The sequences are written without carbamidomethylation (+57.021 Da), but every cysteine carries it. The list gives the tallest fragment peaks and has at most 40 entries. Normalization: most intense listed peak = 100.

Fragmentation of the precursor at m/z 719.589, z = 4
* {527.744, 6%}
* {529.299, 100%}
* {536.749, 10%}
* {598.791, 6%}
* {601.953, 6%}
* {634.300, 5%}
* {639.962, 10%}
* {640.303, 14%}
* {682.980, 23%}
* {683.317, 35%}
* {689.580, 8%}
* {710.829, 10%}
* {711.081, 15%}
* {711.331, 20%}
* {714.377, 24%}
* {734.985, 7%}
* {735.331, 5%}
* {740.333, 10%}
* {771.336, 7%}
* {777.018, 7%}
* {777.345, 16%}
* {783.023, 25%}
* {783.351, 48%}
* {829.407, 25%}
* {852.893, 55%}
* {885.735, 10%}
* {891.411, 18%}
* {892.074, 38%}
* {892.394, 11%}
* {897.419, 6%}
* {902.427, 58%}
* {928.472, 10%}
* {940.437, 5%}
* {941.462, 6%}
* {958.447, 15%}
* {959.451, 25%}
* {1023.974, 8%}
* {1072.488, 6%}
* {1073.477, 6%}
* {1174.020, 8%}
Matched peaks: y5 at 529.30, y7 at 714.38, y8 at 829.41, y9 at 958.45, y10 at 1072.49, y10²⁺ at 536.75, b11²⁺ at 598.79, b12²⁺ at 634.30, b16²⁺ at 852.89, b17²⁺ at 902.43, b17³⁺ at 601.95, b18²⁺ at 959.45, b18³⁺ at 639.96, b19²⁺ at 1023.97, b19³⁺ at 682.98, b21³⁺ at 740.33, b22²⁺ at 1174.02, b22³⁺ at 783.02, b25³⁺ at 891.41, y9-H2O at 940.44, y10-H2O²⁺ at 527.74, b19³⁺ M+1 at 683.32, b22³⁺ M+1 at 783.35
Match: SVESCHNVGLLAHDGQVNEDGQPDLGK, probability 0.90
Modifications: only the fixed ones
Elemental formula: C118H187N37O45S
Monoisotopic mass: 2874.3202 Da
Intensity explained: 73%
Backbone bonds with an ion: 10 of 26
Protein's organism: Mus musculus
Precursor neutral mass: 2874.327 Da

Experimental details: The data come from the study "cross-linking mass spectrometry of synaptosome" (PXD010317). Species of origin: Mus musculus. Sample conditions: run type: fraction series; strain: C57BL/6; material: cerebellum; extract: synaptosome fraction; treatment: DSSO cross-linking; fraction: SCX fraction 17. Peptides were generated by digestion with trypsin. Instrument = LTQ Orbitrap Elite; fragmentation = CID.